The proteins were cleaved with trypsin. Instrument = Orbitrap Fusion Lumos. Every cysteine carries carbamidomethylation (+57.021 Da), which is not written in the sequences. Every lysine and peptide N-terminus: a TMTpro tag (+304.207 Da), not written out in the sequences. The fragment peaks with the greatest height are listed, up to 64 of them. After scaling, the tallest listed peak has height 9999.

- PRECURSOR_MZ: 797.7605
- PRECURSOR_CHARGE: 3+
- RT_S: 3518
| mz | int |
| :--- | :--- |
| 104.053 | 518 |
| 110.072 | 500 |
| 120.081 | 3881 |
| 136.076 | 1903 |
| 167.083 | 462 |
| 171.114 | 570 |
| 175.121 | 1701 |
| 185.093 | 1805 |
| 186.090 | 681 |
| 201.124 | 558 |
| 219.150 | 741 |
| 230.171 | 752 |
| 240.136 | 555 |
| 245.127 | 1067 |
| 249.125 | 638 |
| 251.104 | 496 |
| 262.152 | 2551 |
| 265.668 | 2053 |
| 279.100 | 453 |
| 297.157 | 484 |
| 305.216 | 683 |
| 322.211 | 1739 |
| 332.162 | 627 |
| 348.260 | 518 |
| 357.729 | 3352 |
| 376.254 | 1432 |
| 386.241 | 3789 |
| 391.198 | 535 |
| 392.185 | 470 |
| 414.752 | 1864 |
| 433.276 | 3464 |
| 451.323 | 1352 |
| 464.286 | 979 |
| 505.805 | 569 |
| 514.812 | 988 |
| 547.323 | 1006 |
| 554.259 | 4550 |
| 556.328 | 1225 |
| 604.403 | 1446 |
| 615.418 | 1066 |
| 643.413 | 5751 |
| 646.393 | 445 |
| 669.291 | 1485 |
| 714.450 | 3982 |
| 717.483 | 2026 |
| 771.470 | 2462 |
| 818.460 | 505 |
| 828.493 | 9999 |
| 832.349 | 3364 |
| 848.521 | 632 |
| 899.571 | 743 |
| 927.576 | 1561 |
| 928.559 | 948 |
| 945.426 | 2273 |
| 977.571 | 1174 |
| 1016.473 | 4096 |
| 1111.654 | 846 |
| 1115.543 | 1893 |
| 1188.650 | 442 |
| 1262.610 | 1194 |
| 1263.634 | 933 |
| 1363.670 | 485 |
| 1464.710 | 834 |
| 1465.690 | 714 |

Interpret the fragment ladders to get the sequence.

The precursor is at m/z 797.7605, its charge is 3+, and its neutral mass is 2390.260 Da.

y ladder, read from the C-terminal end, beginning with water plus a proton (19.018):
y1 175.121: +156.103 = R
y2 262.152: +87.031 = S
y3 391.198: +129.046 = E
y4 554.259: +163.061 = Y
y5 669.291: +115.032 = D
y6 832.349: +163.058 = Y
y7 945.426: +113.077 = L/I
y8 1016.473: +71.047 = A
y9 1115.543: +99.070 = V
y10 1262.610: +147.067 = F
y11 1363.670: +101.060 = T
y12 1464.710: +101.040 = T
Going from the last y ion to the whole peptide (MH+): 926.56 = residues not identified by this step

The b ladder begins at 1.007 (a proton) and is read from the N-terminus:
b1 376.254: +375.247 = A with the terminal +304.21
b2 433.276: +57.022 = G
b4 643.413: +210.137 = tentatively L/I + P, order unknown
b5 714.450: +71.037 = A
b6 771.470: +57.020 = G
b7 828.493: +57.023 = G
b8 927.576: +99.083 = V

From these steps alone: AG{210.137}AGGVTTFVALYDYESR. L = Leu or Ile.

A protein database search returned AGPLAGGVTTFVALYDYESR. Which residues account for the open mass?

210.137 = PL (calculated 210.137)
Peptide mass: 2390.244 Da (calculated).

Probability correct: 99%
Peaks accounted for:
b7: 828.493
b4: 643.413
y4: 554.259
y8: 1016.473
b5: 714.450
immonium F: 120.081
b2: 433.276
y6: 832.349
y2: 262.152
b6: 771.470
y7: 945.426
immonium Y: 136.076
y9: 1115.543
y1: 175.121
b8: 927.576
y5: 669.291
b1: 376.254
y10: 1262.610
y2-NH3: 245.127
a4: 615.418
b10-H2O: 1111.654
y12: 1464.710
a8: 899.571
intact tag: 305.216
int(AGG): 186.090
int(TF): 249.125
int(VA): 171.114
int(VT): 201.124
y3: 391.198
a1: 348.260
int(YD-CO): 251.104
y11: 1363.670
int(LYD): 392.185
int(YD): 279.100